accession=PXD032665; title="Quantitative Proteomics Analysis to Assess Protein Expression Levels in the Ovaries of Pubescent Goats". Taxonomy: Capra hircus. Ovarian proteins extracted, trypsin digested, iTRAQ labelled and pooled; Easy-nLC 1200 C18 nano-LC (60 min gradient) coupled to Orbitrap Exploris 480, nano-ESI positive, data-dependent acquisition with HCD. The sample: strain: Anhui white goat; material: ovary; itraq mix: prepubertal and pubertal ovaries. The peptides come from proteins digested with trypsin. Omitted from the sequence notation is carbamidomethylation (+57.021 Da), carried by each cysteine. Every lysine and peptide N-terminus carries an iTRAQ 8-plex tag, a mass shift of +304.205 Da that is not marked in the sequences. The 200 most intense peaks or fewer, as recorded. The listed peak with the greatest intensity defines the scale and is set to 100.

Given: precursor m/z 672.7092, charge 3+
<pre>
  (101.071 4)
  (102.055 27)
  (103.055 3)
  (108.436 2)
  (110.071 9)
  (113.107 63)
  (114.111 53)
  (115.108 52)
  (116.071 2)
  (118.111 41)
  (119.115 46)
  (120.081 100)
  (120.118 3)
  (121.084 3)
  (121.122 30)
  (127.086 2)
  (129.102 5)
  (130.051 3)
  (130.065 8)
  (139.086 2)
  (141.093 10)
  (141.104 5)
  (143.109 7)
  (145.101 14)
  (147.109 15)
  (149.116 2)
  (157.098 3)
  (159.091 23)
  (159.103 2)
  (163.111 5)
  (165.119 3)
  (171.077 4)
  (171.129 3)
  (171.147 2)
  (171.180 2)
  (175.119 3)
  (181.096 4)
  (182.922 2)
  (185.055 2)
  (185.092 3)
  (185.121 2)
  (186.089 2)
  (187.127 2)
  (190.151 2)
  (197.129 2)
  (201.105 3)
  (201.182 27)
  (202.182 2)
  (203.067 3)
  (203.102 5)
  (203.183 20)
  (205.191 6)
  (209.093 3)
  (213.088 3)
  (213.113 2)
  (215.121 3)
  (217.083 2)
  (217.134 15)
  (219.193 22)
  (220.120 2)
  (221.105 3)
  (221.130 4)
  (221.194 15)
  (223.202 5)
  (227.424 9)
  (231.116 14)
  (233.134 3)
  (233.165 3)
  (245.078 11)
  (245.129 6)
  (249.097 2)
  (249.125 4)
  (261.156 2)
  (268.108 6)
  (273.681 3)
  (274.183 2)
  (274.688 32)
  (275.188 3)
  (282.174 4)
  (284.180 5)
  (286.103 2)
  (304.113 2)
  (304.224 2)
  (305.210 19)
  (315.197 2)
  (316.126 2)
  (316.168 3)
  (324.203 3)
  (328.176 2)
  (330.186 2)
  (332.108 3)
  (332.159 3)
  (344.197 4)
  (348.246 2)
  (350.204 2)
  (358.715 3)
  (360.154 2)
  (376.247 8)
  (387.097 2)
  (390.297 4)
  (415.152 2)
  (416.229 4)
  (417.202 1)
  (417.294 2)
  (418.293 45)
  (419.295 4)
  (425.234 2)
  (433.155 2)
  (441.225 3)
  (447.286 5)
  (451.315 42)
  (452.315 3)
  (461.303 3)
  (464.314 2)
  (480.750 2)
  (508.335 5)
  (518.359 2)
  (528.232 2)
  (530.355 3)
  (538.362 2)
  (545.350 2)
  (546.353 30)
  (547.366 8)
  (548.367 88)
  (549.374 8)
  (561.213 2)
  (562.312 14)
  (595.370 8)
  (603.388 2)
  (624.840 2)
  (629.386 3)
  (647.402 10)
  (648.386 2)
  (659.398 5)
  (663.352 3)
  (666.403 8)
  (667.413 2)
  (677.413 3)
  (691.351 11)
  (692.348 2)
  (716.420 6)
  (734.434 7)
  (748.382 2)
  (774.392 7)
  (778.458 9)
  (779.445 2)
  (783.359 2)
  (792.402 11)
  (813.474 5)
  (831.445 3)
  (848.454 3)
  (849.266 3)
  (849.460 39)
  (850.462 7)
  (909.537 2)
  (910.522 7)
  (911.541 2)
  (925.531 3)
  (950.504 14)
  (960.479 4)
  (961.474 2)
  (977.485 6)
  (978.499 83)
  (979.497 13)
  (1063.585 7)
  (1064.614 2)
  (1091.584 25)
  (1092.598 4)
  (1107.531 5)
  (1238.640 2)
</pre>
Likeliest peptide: LQTSDELFTEPK - very high
PTMs: only the fixed ones
Chemical formula: C76[13C]14H146N20[15N]2O29
Precursor mass error: +1.1 ppm
Observed mass: 2015.106 Da
Order not fixed by the main ion series: none
Fragment matches: imm. Q at 101.071; imm. E at 102.055; reporter ion at 113.107; reporter ion at 114.111; reporter ion at 115.108; reporter ion at 118.111; reporter ion at 119.115; reporter ion at 120.118; reporter ion at 121.122; int. SD-H2O at 185.055; int. SD at 203.067; int. DE-CO at 217.083; int. FT-CO at 221.130; int. DE at 245.078; int. FT at 249.125; y(2)^2 at 274.688; y(2)^2+i at 275.188; int. TSD-H2O at 286.103; int. TSD at 304.113; whole tag at 305.210; int. SDE at 332.108; a(1) at 390.297; b(1) at 418.293; b(1)+i at 419.295; int. TSDE at 433.155; y(1) at 451.315; y(1)+i at 452.315; a(2) at 518.359; y(2)-H2O at 530.355; b(2) at 546.353; y(2) at 548.367; y(2)+i at 549.374; b(3)-H2O at 629.386; b(3) at 647.402; y(3)-H2O at 659.398; y(3) at 677.413; b(4)-H2O at 716.420; b(4) at 734.434; y(4) at 778.458; b(5)-H2O at 831.445; b(5) at 849.460; b(5)+i at 850.462; y(5) at 925.531; a(6) at 950.504; b(6)-H2O at 960.479; b(6)-H2O+i at 961.474; b(6) at 978.499; b(6)+i at 979.497; a(7) at 1063.585; b(7) at 1091.584; b(8) at 1238.640
Probably co-isolated: AADETWEPFASGK, 3+, precursor 673.02. Ions: b(2) at 447.286; y(2) at 508.335; b(3) at 562.312; y(3) at 595.370; y(4) at 666.403; b(4) at 691.351; b(5) at 792.402; y(5) at 813.474; y(6) at 910.522